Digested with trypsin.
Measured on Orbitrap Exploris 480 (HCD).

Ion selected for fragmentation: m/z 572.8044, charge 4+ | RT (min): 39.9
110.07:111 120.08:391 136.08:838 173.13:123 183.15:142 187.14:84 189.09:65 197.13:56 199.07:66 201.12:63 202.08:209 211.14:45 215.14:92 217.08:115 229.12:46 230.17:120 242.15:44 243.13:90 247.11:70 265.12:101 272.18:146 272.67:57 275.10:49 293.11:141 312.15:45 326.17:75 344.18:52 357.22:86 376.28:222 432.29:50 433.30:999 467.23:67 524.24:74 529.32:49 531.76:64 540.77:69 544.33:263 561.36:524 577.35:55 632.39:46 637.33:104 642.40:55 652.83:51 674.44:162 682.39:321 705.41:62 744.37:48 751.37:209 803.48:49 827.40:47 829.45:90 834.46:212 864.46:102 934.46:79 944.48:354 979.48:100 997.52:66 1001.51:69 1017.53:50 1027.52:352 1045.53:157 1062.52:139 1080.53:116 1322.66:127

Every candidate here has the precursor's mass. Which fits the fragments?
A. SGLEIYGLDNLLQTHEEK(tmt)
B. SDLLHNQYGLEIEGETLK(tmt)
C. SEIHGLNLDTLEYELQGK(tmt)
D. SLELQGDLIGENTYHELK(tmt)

It is C, SEIHGLNLDTLEYELQGK(tmt). A count of matched b and y ions gives 2 for A, 1 for B, 15 for C and 2 for D.

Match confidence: 0.99
Fragment assignments: 376.28 = y1 +K(tmt), 433.30 = y2 +G, 561.36 = y3 +Q, 674.44 = y4 +L, 803.48 = y5 +E, 217.08 = b2 +SE, 467.23 = b4 +IH, 524.24 = b5 +G, 637.33 = b6 +L, 751.37 = b7 +N, 864.46 = b8 +L, 979.48 = b9 +D, 1080.53 = b10 +T, 540.77 = b10²⁺, 1322.66 = b12 +LE, 544.33 = y3-NH3, 272.67 = y3-NH3²⁺, 199.07 = b2-H2O, 312.15 = b3-H2O, 1062.52 = b10-H2O, 531.76 = b10-H2O²⁺, 652.83 = b12-H2O²⁺, 189.09 = a2, 187.14 = int TL-CO, 197.13 = int TL-H2O, 201.12 = int LD-CO, 215.14 = int TL, 229.12 = int LD, 242.15 = int LQ, 243.13 = int EI, 265.12 = int EY-CO, 275.10 = int EY-H2O, 293.11 = int EY, 326.17 = int TLE-H2O, 344.18 = int TLE, 110.07 = H immonium, 136.08 = Y immonium, 230.17 = intact tag